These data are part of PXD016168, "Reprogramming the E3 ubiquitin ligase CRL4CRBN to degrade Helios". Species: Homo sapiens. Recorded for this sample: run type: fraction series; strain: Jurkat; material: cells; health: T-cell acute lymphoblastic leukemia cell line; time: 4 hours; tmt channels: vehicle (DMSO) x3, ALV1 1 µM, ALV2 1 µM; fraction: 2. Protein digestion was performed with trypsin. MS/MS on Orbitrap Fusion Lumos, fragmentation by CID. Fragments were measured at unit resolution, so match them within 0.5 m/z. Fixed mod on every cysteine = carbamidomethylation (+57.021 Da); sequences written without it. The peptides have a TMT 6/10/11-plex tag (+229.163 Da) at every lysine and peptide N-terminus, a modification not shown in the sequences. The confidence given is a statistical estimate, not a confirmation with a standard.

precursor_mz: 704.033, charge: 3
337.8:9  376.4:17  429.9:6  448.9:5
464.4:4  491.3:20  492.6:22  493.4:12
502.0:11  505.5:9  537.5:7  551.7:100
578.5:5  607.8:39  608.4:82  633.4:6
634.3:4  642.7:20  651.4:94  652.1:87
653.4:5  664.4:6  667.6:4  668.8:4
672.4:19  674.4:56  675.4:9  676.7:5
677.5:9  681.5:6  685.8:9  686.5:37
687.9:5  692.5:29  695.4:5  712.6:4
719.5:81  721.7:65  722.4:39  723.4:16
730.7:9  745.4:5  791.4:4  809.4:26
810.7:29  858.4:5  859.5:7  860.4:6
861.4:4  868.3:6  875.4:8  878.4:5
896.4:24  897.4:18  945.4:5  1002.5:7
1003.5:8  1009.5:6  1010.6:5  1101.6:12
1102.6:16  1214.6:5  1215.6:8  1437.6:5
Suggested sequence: NQGSELSGVISSACDK
Confidence: 0.99
Next best: n/a
Mods: only the fixed ones
Molecular formula: C81[13C]8H150N22[15N]2O32S
From protein: Mitotic checkpoint serine/threonine-protein kinase BUB1 (BUB1, O43683)
Protein positions: 188-203
Protein's organism: Homo sapiens
Fragment assignments: 376.4: y(1), 448.9: y(6)++, 491.3: y(2), 502.0: b(8)++, 505.5: y(7)++, 551.7: b(9)++, 607.8: b(10)++, 633.4: y(3)-H2O, 651.4: y(3), 674.4: y(11)-H2O++, 685.8: b(12)-H2O++, 721.7: b(13)-H2O++, 722.4: y(4), 723.4: y(4) isotope, 730.7: b(13)++, 745.4: b(5), 809.4: y(5), 810.7: b(14)++, 858.4: b(6), 875.4: y(15)-NH3++ or y(15)-H2O++, 878.4: y(6)-H2O, 896.4: y(6), 945.4: b(7), 1002.5: b(8), 1009.5: y(7), 1101.6: b(9), 1214.6: b(10)